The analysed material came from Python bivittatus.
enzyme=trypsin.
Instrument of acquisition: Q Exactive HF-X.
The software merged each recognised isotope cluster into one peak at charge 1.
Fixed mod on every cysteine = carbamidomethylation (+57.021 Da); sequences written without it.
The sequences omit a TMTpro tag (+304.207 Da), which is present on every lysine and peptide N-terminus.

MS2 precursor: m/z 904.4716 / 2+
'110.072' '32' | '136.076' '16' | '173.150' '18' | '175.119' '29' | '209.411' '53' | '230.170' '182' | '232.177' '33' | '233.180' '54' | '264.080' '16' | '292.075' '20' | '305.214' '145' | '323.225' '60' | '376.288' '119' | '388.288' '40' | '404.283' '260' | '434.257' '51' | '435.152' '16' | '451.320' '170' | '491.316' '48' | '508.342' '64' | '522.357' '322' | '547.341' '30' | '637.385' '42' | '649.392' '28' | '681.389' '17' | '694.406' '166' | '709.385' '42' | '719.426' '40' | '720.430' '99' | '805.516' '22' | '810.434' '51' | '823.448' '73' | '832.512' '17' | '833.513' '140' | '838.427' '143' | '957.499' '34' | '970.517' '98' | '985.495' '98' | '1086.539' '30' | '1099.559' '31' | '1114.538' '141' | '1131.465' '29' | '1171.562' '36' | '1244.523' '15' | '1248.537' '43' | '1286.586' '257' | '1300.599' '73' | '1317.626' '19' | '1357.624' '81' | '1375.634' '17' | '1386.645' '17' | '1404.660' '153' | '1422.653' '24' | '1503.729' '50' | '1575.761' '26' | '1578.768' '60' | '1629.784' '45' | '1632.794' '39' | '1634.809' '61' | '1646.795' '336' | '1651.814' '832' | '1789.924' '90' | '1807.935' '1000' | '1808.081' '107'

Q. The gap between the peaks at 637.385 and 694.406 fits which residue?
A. The separation is 57.021, consistent with glycine (G) at residue mass 57.021.

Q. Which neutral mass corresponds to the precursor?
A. The m/z less the proton mass (1.00728), all multiplied by 2, is 1806.929 Da.

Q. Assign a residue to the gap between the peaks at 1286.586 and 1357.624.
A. Gap: 71.038 | Match: alanine (A) | Residue mass: 71.037

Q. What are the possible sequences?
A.
  VSW(+31.99)EFEGDAK (0.90)

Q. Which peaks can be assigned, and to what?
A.
451.320,y1
522.357,y2
637.385,y3
694.406,y4
823.448,y5
970.517,y6
1099.559,y7
1317.626,y8
1404.660,y9
404.283,b1
491.316,b2
709.385,b3
838.427,b4
985.495,b5
1114.538,b6
1171.562,b7
1286.586,b8
1357.624,b9
1300.599,y8-NH3
1386.645,y9-H2O
376.288,a1
681.389,a3
810.434,a4
957.499,a5
1086.539,a6
1807.935,parent
435.152,int SW(+31.99)E
305.214,whole tag